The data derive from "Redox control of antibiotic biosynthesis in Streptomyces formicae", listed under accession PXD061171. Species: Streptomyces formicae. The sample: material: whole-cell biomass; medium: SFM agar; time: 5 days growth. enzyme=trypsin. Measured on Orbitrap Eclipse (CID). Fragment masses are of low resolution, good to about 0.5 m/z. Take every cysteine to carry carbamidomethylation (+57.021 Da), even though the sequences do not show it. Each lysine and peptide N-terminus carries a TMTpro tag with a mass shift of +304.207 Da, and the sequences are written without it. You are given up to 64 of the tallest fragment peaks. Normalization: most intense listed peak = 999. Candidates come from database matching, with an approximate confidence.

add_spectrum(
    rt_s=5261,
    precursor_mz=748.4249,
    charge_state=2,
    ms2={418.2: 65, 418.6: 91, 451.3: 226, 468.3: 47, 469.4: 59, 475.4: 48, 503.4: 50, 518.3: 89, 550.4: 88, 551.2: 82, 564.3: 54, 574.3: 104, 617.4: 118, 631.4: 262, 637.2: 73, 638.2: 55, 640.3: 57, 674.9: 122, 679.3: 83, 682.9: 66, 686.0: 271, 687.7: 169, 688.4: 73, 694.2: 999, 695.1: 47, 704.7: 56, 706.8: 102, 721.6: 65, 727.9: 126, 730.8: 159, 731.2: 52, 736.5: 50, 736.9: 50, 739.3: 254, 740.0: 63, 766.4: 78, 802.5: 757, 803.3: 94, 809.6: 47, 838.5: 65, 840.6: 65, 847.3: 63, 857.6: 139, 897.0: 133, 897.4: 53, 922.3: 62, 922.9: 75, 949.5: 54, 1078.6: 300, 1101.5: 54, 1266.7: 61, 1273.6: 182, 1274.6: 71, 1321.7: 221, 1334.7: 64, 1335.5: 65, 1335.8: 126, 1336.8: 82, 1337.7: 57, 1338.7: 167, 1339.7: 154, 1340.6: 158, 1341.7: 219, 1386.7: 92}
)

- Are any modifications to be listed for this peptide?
  No, there is none to report.

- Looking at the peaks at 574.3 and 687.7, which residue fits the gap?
  The residue mass of leucine or isoleucine (L/I) is 113.1, which matches the gap of 113.4.

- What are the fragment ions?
  - y6, 694.2
- y10, 1078.6
- b1, 418.2
- b2, 475.4
- b3, 574.3
- b4, 687.7
- b5, 802.5
- b6, 949.5
- b10, 1321.7
- parent-H2O^2, 739.3
- y6+i, 695.1

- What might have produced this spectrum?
  LGVLDFGTVDR, 99%

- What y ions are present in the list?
  y6 and y10.

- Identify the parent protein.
  AarF/ABC1/UbiB kinase family protein (J4032_06365, A0ABY3WF53), residues 310 to 320 (shared; other genes: 1).

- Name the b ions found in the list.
  b1, b2, b3, b4, b5, b6 and b10.